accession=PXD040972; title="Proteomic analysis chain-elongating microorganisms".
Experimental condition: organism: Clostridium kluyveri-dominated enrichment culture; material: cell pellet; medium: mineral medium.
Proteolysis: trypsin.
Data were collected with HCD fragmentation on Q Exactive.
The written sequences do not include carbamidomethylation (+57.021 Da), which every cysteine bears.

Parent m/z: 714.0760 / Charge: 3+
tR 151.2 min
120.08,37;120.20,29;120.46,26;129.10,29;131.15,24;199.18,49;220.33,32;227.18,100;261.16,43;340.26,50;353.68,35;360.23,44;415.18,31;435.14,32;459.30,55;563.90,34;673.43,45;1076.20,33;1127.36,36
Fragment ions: 261.16 y2 | 360.23 y3 | 459.30 y4 | 673.43 y6 | 227.18 b2 | 340.26 b3 | 129.10 y1-H2O | 199.18 a2
Sequence: LLIIAEDVEGEALTTLVVNK, highly likely
Molecular formula: C96H166N22O32; Monoisotopic mass: 2139.2039 Da; Share of listed intensity explained: 54%; Cleavages seen: 6 of 19; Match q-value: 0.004; Residues the ladder does not order: I4-T14, T15-L16, N19-K20